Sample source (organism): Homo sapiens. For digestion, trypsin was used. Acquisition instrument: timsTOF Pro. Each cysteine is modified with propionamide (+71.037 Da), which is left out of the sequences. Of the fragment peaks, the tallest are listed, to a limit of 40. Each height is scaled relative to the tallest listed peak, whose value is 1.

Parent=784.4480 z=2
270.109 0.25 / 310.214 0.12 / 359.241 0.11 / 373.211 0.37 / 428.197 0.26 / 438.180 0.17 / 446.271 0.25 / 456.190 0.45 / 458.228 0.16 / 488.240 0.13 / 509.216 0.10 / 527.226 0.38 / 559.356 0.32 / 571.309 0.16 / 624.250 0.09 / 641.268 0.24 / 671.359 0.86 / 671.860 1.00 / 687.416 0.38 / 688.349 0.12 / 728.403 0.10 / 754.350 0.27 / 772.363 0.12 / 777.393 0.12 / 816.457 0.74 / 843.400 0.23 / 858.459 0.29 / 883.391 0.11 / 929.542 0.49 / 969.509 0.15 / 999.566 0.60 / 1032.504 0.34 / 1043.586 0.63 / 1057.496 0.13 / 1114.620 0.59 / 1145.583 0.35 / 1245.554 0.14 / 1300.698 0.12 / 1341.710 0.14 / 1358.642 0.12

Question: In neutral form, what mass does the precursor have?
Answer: 1566.881 Da, calculated as (m/z − 1.00728) × 2.

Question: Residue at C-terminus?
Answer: Lysine, written K.

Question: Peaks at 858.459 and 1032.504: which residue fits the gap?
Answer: Delta = 174.045; match: cysteine (C) with propionamide (residue mass 174.046).

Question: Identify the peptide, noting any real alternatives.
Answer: ILPVLCGLTVDPEK
Assignment confidence: almost certain, 99%

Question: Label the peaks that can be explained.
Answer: internal-LPV at 310.214, y3 at 373.211, y4 at 488.240, y12 2+ at 671.359, y12 2+ iso1 at 671.860, y6 at 688.349, y8 at 858.459, y9 at 1032.504, y10 at 1145.583, y12 at 1341.710